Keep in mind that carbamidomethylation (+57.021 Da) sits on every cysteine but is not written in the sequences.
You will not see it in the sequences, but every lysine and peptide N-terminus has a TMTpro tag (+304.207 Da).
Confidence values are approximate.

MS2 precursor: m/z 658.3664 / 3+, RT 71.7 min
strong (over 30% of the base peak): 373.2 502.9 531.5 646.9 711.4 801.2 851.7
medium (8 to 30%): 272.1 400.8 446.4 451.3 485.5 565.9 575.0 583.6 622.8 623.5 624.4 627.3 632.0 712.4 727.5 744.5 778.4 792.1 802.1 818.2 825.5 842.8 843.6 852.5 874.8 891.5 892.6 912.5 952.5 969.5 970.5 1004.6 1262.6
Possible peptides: {"IAECLLGSNPQLTPR": "very high"}
Formula: C79[13C]7H146N22[15N]2O26S
Theoretical neutral mass: 1972.0736 Da
Precursor error: +1.9 ppm
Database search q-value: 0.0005
Protein: Potassium voltage-gated channel subfamily V member 2 (KCNV2, Q8TDN2)
Observed mass: 1972.077 Da
Identified fragments:
272.1,y2 +PR
373.2,y3 +T
711.4,y6 +PQL
825.5,y7 +N
912.5,y8 +S
969.5,y9 +G
485.5,y9 2+
891.5,b5
446.4,b5 2+
1004.6,b6 +L
502.9,b6 2+
531.5,b7 2+ +G
575.0,b8 2+ +S
1262.6,b9 +N
632.0,b9 2+
744.5,b11 2+ +PQ
801.2,b12 2+ +L
851.7,b13 2+ +T
952.5,y9-NH3
565.9,b8-H2O 2+
792.1,b12-H2O 2+
778.4,b4 or y14 2+
712.4,y6 isotope
892.6,b5 isotope
970.5,y9 isotope

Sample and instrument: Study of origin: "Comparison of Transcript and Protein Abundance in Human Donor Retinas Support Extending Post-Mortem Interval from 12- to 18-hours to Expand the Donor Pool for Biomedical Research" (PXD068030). The sample was obtained from Homo sapiens. Sample details: material: retina (macular punch inferior to fovea); mixed in multiplex: post-mortem interval 12 h and 18 h, 7 donors; fraction: high pH fraction 30% acetonitrile. The protease here was trypsin. MS/MS on Orbitrap Eclipse, fragmentation by CID. Fragment tolerance: 0.5 m/z.